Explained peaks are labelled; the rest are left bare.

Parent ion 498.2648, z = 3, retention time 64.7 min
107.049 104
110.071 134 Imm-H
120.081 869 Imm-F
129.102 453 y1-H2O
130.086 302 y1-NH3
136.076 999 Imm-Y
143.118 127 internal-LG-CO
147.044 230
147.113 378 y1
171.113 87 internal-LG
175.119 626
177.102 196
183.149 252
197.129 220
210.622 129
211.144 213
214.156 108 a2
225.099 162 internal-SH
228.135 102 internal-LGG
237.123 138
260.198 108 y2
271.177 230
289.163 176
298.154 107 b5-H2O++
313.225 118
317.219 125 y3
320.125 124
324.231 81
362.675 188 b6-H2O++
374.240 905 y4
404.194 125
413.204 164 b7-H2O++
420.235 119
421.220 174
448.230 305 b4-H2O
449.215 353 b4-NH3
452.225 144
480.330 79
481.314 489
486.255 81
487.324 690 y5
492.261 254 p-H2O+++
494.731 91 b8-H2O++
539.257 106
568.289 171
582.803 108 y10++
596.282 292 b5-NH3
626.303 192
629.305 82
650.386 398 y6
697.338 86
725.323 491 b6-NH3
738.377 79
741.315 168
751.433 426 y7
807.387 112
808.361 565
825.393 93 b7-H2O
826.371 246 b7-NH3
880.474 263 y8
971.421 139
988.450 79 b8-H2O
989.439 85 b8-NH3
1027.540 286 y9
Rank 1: QLSHFETYLGGIK
Confidence: 0.99
PTMs: none
Calculated mass: 1491.7722 Da
Mass error: +0.3 ppm
Precursor neutral mass: 1491.773 Da
Residues whose order the peaks leave open: Q1-S3

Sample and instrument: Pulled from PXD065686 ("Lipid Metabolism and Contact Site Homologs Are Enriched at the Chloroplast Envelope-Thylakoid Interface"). Sample origin: Lathyrus oleraceus. Conditions of this sample: material: chloroplast membrane fraction; extract: sucrose gradient membrane fraction, in-gel tryptic digest. Protease used: trypsin. Data were collected on Orbitrap Eclipse.